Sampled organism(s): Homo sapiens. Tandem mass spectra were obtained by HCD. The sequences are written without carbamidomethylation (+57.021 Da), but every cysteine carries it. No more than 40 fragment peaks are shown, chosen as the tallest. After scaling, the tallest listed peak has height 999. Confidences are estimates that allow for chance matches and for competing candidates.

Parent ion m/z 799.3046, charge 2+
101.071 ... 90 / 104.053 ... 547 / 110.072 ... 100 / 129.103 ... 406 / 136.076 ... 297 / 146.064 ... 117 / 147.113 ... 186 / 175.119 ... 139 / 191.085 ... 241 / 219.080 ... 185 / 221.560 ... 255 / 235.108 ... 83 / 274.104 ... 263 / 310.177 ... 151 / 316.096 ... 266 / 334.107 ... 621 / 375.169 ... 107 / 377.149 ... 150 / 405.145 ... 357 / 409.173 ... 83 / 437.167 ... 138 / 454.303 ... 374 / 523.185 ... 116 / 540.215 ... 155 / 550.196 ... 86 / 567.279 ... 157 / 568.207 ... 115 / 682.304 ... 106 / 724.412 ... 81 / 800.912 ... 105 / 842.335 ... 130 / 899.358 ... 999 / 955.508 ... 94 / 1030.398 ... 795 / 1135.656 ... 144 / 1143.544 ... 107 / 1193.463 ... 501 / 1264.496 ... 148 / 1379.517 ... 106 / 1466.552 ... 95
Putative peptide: MSDAYMGCDQEYK (99%)
PTMs: only the fixed ones | Elemental formula: C65H96N16O25S3 | Calculated monoisotopic mass: 1596.5895 Da | Mass error: +3.2 ppm | Explained intensity: 80% | Source protein: U5 small nuclear ribonucleoprotein 200 kDa helicase (SNRNP200, O75643) | Position in protein: 2109-2121 | Neutral mass: 1596.595 Da | Stretches of unproven order: Q10-E11
Fragment assignments: immonium Q = 101.071, immonium M = 104.053, y1-18 = 129.103, immonium Y = 136.076, y1 = 147.113, a2 = 191.085, b2 = 219.080, AY internal = 235.108, SDA internal = 274.104, y2 = 310.177, b3-18 = 316.096, b3 = 334.107, a4 = 377.149, b4 = 405.145, SDAY internal = 437.167, a5 = 540.215, b5-18 = 550.196, y4 = 567.279, b5 = 568.207, y5 = 682.304, y6 = 842.335, y7 = 899.358, y8 = 1030.398, y9 = 1193.463, y10 = 1264.496, y11 = 1379.517, y12 = 1466.552